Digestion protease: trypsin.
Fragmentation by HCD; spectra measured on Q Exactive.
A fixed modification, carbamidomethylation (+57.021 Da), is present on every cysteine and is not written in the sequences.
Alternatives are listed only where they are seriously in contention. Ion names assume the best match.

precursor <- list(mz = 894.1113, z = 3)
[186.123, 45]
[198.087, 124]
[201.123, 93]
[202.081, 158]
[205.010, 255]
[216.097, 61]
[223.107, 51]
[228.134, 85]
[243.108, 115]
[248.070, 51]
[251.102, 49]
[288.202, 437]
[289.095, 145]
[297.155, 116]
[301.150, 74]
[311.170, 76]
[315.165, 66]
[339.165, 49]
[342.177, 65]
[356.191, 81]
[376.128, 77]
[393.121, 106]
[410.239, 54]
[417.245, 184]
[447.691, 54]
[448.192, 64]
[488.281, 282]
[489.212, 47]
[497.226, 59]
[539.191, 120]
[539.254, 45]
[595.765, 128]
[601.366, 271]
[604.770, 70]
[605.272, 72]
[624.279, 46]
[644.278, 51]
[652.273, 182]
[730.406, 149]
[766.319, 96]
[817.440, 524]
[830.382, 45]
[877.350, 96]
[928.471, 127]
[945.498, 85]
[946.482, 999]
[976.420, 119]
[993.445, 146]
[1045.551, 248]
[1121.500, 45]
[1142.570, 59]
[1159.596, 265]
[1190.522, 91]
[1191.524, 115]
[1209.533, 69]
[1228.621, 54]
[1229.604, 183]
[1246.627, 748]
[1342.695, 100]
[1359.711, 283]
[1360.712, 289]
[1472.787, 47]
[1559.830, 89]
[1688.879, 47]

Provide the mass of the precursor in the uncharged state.
The neutral mass is 2679.312 Da, from (m/z − 1.00728) × 3.

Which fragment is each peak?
[(288.202, "y2+ +IR"), (417.245, "y3+ +E"), (488.281, "y4+ +A"), (601.366, "y5+ +L"), (730.406, "y6+ +Q[Deamidated]"), (817.440, "y7+ +S"), (946.482, "y8+ +E"), (1045.551, "y9+ +V"), (1159.596, "y10+ +N"), (1246.627, "y11+ +S"), (1359.711, "y12+ +I"), (1472.787, "y13+ +L"), (1559.830, "y14+ +S"), (251.102, "b2+ +YS"), (539.191, "b4+ +CQ"), (652.273, "b5+ +L"), (766.319, "b6+ +N"), (993.445, "b8+ +QV"), (1121.500, "b9+ +Q"), (928.471, "y8-H2O+"), (1142.570, "y10-NH3+"), (1228.621, "y11-H2O+"), (1229.604, "y11-NH3+"), (1342.695, "y12-NH3+"), (393.121, "b3-H2O+"), (877.350, "b7-NH3+"), (976.420, "b8-NH3+"), (1190.522, "b10-H2O+"), (223.107, "a2+"), (624.279, "a5+"), (198.087, "internal QS-H2O"), (201.123, "internal SL"), (202.081, "internal SN"), (216.097, "internal QS"), (228.134, "internal LN"), (243.108, "internal NQ"), (248.070, "internal SC"), (289.095, "internal CQ"), (297.155, "internal VQS-H2O"), (301.150, "internal SNV"), (315.165, "internal VQS"), (342.177, "internal NQV"), (356.191, "internal QLN"), (376.128, "internal SCQ"), (489.212, "internal SCQL"), (1191.524, "b10-H2O+ isotope"), (1360.712, "y12+ isotope")]

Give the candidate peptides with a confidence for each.
YSCQLNQVQSLISNVESQ[Deamidated]LAEIR - almost certain, 99%

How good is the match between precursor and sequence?
Since the calculated m/z is 894.1131, the error works out to -2.0 ppm.

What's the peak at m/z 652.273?
The ion b5+ accounts for m/z 652.273: the first 5 residues (YSCQL), charge 1+.

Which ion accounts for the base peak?
The identity of the m/z 946.482 peak is y8+: the last 8 residues (ESQLAEIR), charge 1+.

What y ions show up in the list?
y2, y3, y4, y5, y6, y7, y8, y9, y10, y11, y12, y13 and y14.